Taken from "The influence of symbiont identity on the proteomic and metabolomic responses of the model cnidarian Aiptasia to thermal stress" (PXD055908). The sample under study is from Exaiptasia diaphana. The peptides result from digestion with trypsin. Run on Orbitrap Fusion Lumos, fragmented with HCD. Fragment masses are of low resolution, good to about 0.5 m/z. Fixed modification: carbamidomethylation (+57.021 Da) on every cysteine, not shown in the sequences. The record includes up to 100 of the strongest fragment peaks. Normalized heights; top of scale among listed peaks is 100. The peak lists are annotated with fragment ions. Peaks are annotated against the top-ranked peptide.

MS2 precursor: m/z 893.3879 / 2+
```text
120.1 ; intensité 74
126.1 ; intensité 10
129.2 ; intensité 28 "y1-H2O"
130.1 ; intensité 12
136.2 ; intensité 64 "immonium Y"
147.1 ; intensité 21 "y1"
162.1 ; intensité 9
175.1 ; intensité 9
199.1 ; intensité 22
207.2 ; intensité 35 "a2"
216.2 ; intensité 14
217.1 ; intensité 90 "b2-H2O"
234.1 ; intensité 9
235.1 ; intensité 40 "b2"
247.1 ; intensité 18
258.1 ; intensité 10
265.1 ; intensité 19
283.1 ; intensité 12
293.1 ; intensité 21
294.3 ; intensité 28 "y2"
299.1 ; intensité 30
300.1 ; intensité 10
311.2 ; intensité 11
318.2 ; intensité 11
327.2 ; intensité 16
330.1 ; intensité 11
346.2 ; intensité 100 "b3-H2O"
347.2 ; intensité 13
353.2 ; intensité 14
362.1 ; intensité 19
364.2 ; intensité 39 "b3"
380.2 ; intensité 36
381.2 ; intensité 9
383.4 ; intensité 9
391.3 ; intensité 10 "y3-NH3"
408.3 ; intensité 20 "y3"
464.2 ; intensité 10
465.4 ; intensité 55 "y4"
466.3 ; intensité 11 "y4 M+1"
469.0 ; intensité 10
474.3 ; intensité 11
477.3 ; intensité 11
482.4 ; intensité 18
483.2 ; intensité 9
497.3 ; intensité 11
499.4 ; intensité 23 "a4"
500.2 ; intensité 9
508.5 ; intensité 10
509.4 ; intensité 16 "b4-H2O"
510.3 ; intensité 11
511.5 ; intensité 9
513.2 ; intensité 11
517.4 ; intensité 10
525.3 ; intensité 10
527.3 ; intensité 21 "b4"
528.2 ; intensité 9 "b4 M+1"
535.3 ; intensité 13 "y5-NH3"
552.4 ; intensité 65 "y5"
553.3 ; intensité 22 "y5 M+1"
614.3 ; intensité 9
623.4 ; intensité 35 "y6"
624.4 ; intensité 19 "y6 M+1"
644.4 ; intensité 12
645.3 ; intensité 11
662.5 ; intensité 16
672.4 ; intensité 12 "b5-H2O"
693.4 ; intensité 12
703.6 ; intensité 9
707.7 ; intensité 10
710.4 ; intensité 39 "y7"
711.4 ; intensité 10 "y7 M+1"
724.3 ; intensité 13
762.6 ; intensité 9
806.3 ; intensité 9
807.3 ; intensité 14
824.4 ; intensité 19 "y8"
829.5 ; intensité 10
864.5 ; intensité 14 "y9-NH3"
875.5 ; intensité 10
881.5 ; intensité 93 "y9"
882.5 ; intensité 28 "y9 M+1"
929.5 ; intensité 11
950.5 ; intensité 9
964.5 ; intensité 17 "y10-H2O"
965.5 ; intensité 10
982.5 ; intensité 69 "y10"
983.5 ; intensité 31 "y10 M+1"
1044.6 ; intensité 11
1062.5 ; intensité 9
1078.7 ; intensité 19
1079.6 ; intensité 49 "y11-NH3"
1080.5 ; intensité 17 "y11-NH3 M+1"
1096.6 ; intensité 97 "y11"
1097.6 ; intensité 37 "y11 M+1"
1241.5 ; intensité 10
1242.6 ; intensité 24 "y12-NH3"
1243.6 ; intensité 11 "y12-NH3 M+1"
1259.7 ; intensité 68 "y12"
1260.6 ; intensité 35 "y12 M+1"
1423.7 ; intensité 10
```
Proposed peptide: FSEYYNTGNSASGNFK
Confidence: 0.99
Mods: none | Theoretical neutral mass: 1784.7642 Da | Precursor error: -1.6 ppm | Cleavages seen: 14 of 15 | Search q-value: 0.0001 | Taxon: Exaiptasia diaphana